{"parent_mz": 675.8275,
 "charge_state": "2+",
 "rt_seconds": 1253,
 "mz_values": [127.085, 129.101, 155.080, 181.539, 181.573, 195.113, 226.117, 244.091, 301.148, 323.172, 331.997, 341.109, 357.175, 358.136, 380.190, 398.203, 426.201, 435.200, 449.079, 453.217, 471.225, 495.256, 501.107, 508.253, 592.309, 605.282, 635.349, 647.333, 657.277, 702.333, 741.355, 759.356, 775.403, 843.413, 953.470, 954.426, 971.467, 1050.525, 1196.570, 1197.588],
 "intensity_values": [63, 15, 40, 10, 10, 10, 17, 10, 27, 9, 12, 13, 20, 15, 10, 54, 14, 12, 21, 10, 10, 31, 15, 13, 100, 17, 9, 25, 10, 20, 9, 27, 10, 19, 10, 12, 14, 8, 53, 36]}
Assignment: GPPQQGGHPPPPQG (0.99)
Formula: C59H87N19O18
Precursor error: -5.3 ppm
From protein: Salivary acidic proline-rich phosphoprotein 1/2 (PRH1, P02810)
Taxon: Homo sapiens
Fragment annotation: 127.085 (a2) | 155.080 (b2) | 195.113 (int. PP) | 226.117 (int. PQ) | 301.148 (y3) | 323.172 (int. PPQ) | 380.190 (b4) | 398.203 (y4) | 495.256 (y5) | 508.253 (b5) | 592.309 (y6) | 605.282 (int. PQQGGH) | 741.355 (b8-H2O) | 759.356 (b8) | 843.413 (y9) | 953.470 (b10) | 954.426 (y10-NH3) | 971.467 (y10) | 1050.525 (b11) | 1196.570 (y12)

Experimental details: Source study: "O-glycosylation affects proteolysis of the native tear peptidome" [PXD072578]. Taxon: Homo sapiens. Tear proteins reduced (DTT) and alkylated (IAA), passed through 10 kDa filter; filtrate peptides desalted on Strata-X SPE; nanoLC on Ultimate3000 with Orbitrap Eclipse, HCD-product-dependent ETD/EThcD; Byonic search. Conditions of this sample: material: tear fluid; extract: endogenous peptides (10 kDa filtrate). A protease was not used on the sample before the peptides were measured. Tandem mass spectra were obtained on Orbitrap Eclipse by means of HCD fragmentation.